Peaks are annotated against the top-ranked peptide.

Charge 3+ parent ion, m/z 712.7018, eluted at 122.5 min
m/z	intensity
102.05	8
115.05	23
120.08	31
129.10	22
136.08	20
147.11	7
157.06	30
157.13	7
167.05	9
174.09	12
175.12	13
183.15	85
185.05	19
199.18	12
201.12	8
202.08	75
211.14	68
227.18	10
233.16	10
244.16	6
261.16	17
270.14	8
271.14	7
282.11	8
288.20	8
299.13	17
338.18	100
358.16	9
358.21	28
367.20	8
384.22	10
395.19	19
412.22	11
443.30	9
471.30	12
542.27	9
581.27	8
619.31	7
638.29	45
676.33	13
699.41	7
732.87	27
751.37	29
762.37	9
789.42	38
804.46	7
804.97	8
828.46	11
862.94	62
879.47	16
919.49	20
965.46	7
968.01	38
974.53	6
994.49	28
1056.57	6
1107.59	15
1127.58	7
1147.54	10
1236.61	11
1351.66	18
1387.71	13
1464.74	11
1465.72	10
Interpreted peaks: 175.12 (y1 +R), 338.18 (y2 +Y), 581.27 (y4 +QD), 638.29 (y5 +G), 751.37 (y6 +L), 879.47 (y7 +K), 994.49 (y8 +D), 1107.59 (y9 +I), 1236.61 (y10 +E), 1351.66 (y11 +D), 676.33 (y11++), 1464.74 (y12 +L), 732.87 (y12++), 789.42 (y13++ +L), 862.94 (y14++ +F), 919.49 (y15++ +L), 968.01 (y16++ +P), 202.08 (b2 +SN), 299.13 (b3 +P), 412.22 (b4 +L), 185.05 (b2-NH3), 282.11 (b3-NH3), 395.19 (b4-NH3), 542.27 (b5-NH3), 174.09 (a2), 271.14 (a3), 384.22 (a4), 183.15 (PL-CO internal), 199.18 (LL-CO internal), 211.14 (PL internal), 227.18 (LL internal), 233.16 (LF-CO internal), 261.16 (LF internal), 358.16 (LDE internal), 358.21 (PLF internal), 471.30 (PLFL internal), 699.41 (PLFLLD internal), 102.05 (E immonium), 120.08 (F immonium), 136.08 (Y immonium)
Possible sequences: {"SNPLFLLDEIDKLGQDYR": 0.99}
Modified residues: none; Elemental formula: C96H150N24O31; Monoisotopic mass: 2135.0899 Da; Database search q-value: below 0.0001

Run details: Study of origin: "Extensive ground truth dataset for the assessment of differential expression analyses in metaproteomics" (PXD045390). The peptides result from digestion with trypsin. How were the spectra acquired? On Orbitrap Exploris 480, using HCD.